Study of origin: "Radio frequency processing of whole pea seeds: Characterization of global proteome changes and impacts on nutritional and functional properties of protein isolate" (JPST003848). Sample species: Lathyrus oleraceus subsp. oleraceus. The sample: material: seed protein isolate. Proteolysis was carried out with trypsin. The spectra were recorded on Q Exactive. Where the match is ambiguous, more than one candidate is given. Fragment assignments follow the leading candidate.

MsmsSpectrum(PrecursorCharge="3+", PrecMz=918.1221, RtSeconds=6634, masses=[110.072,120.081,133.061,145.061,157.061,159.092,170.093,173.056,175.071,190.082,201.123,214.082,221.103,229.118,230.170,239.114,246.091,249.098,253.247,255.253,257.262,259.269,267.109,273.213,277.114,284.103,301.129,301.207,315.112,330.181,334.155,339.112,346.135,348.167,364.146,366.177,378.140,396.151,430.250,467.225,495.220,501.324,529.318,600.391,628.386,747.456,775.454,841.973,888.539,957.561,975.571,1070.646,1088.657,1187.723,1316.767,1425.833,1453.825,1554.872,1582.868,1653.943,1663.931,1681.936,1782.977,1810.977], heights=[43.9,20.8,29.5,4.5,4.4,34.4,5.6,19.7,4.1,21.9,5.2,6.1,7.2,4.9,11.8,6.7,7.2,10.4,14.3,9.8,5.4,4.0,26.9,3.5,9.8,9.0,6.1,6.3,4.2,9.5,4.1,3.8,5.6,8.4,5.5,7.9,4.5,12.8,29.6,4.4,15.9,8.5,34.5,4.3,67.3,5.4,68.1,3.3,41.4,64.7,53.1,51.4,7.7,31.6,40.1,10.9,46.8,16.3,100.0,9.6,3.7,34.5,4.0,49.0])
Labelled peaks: {"y1 +N": 133.061, "y2 +G": 190.082, "y3 +S": 277.114, "y4 +S": 364.146, "b1 +(+229.16)-A": 301.207, "b2 +E": 430.250, "b3 +V": 529.318, "b4 +V": 628.386, "b5 +F": 775.454, "b6 +L": 888.539, "b7 +S": 975.571, "b8 +I": 1088.657, "b9 +V": 1187.723, "b10 +E": 1316.767, "b11 +H": 1453.825, "b12 +E": 1582.868, "b13 +V": 1681.936, "b14 +E": 1810.977, "y2-NH3": 173.056, "y4-H2O": 346.135, "b7-H2O": 957.561, "b8-H2O": 1070.646, "b13-H2O": 1663.931, "a1": 273.213, "a3": 501.324, "a4": 600.391, "a5": 747.456, "a11": 1425.833, "a12": 1554.872, "a13": 1653.943, "a14": 1782.977, "int SG": 145.061, "int SS-H2O": 157.061, "int SS": 175.071, "int LS": 201.123, "int EV": 229.118, "int EH-CO": 239.114, "int NM": 246.091, "int EH-H2O": 249.098, "int EH": 267.109, "int WN": 301.129, "int FW": 334.155, "int VEH-H2O": 348.167, "int VEH": 366.177, "int EHE-H2O": 378.140, "int EHE": 396.151, "int VEHE": 495.220, "immonium H": 110.072, "immonium F": 120.081, "immonium W": 159.092, "intact tag": 230.170}
Interpretation: (+229.16)-AEVVFLSIVEHEVEFWNMSSGN (confidence 0.99)
Modified residues: a TMT 6/10/11-plex tag on the N-terminus
Error: +1.0 ppm
Cleavages seen: 18 of 21
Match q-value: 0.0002
From protein: aminopyrimidine aminohydrolase (KIW84_040874, A0A9D4X6M2)
Location: 203-224
Precursor neutral mass: 2751.344 Da
Order not shown by the fragments: F15-M18